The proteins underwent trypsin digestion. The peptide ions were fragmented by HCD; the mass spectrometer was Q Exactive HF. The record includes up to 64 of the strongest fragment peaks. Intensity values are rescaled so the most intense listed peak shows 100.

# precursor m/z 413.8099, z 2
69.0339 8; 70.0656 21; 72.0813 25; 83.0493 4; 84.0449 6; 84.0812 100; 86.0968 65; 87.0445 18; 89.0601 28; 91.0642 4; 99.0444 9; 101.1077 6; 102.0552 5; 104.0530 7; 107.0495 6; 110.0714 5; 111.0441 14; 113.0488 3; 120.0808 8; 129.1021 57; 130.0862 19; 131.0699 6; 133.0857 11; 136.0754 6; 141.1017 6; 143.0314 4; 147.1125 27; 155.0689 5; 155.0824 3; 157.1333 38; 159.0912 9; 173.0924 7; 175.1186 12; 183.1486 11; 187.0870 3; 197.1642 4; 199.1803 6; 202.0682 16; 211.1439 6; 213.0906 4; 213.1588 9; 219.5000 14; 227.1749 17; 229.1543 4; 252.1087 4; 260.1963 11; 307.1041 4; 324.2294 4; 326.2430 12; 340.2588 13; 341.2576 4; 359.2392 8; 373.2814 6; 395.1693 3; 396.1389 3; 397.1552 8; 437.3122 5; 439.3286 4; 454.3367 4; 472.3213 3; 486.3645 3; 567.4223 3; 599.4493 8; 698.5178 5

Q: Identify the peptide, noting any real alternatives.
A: KVILLIK
Conf.: 98%

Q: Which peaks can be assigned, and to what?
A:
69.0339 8 unassigned; 70.0656 21 unassigned; 72.0813 25 V immonium; 83.0493 4 unassigned; 84.0449 6 unassigned; 84.0812 100 K-NH3 immonium; 86.0968 65 L/I immonium; 87.0445 18 unassigned; 89.0601 28 unassigned; 91.0642 4 unassigned; 99.0444 9 unassigned; 101.1077 6 a1+; 102.0552 5 unassigned; 104.0530 7 unassigned; 107.0495 6 unassigned; 110.0714 5 unassigned; 111.0441 14 unassigned; 113.0488 3 unassigned; 120.0808 8 unassigned; 129.1021 57 y1-H2O+; 130.0862 19 y1-NH3+; 131.0699 6 unassigned; 133.0857 11 unassigned; 136.0754 6 unassigned; 141.1017 6 unassigned; 143.0314 4 unassigned; 147.1125 27 y1+; 155.0689 5 unassigned; 155.0824 3 unassigned; 157.1333 38 unassigned; 159.0912 9 unassigned; 173.0924 7 unassigned; 175.1186 12 unassigned; 183.1486 11 unassigned; 187.0870 3 unassigned; 197.1642 4 unassigned; 199.1803 6 unassigned; 202.0682 16 unassigned; 211.1439 6 b2-NH3+; 213.0906 4 unassigned; 213.1588 9 unassigned; 219.5000 14 unassigned; 227.1749 17 unassigned; 229.1543 4 unassigned; 252.1087 4 unassigned; 260.1963 11 y2+; 307.1041 4 unassigned; 324.2294 4 b3-NH3+; 326.2430 12 int. VIL; 340.2588 13 int. ILL; 341.2576 4 b3+; 359.2392 8 unassigned; 373.2814 6 y3+; 395.1693 3 unassigned; 396.1389 3 unassigned; 397.1552 8 unassigned; 437.3122 5 b4-NH3+; 439.3286 4 int. VILL; 454.3367 4 b4+; 472.3213 3 unassigned; 486.3645 3 y4+; 567.4223 3 b5+; 599.4493 8 y5+; 698.5178 5 y6+

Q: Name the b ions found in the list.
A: b3, b4 and b5.